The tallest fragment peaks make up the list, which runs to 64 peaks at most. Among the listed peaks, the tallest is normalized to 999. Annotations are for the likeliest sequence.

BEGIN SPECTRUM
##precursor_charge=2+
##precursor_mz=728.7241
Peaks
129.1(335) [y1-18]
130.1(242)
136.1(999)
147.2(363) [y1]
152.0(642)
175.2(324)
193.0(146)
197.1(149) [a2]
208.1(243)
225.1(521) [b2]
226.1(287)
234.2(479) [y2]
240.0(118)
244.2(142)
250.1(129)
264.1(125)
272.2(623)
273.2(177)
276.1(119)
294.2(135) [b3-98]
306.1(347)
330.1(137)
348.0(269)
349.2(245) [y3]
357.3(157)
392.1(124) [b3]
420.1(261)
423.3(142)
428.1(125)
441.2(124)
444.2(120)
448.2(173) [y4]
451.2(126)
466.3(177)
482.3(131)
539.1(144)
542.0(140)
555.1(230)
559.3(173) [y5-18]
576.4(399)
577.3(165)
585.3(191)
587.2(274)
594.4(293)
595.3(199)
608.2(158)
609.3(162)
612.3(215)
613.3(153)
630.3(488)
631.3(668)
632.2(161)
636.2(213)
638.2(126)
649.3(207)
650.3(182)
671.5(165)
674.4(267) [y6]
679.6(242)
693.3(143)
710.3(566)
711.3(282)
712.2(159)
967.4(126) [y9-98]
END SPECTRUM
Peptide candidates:
1. SHS(+79.97)GS(+79.97)S(+79.97)PEVDSK [98%]
Calculated monoisotopic mass: 1455.4358 Da
Explained intensity: 20%
Cleavages seen: 7 of 11

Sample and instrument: Sample source (organism): Mus musculus. MS/MS acquired on Orbitrap Fusion Lumos. Fragments were measured at unit resolution, so match them within 0.5 m/z.